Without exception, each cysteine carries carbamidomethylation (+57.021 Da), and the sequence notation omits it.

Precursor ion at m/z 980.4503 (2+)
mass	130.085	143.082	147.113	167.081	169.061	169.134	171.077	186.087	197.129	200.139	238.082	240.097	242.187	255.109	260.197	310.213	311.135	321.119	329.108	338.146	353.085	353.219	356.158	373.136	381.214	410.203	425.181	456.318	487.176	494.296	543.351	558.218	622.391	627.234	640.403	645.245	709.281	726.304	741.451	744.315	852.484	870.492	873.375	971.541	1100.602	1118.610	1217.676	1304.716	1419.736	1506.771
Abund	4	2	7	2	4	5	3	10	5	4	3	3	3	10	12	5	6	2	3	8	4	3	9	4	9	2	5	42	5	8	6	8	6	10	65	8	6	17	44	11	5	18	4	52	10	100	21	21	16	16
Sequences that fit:
1. ANS(ph)TSDSVFTETPSPVLK: confident
Calculated monoisotopic mass: 1958.8874 Da
Error: -0.7 ppm
Intensity explained: 86%
Protein: Cdc42 effector protein 3 (CDC42EP3, Q9UKI2)
Stretches of unproven order: A1-N2, P15-V16
What each peak is: 130.09: y1-NH3 | 147.11: y1 | 169.06: b2-NH3 | 169.13: internal PV-CO | 186.09: b2 | 197.13: internal PV | 242.19: y2-H2O | 255.11: b3-H3PO4 | 260.20: y2 | 310.21: internal PVL | 353.09: b3 | 356.16: b4-H3PO4 | 381.21: internal PSPV | 456.32: y4 | 494.30: internal PSPVL | 543.35: y5 | 558.22: b6-H3PO4 | 622.39: y6-H2O | 640.40: y6 | 645.25: b7-H3PO4 | 741.45: y7 | 744.32: b8-H3PO4 | 852.48: y8-H2O | 870.49: y8 | 971.54: y9 | 1100.60: y10-H2O | 1118.61: y10 | 1217.68: y11 | 1304.72: y12 | 1419.74: y13 | 1506.77: y14

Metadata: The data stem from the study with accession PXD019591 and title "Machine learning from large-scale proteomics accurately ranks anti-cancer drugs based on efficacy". The material is from Homo sapiens. Sample details: material: cancer cell line. Cleaved with trypsin. Spectrometer: Q Exactive Plus.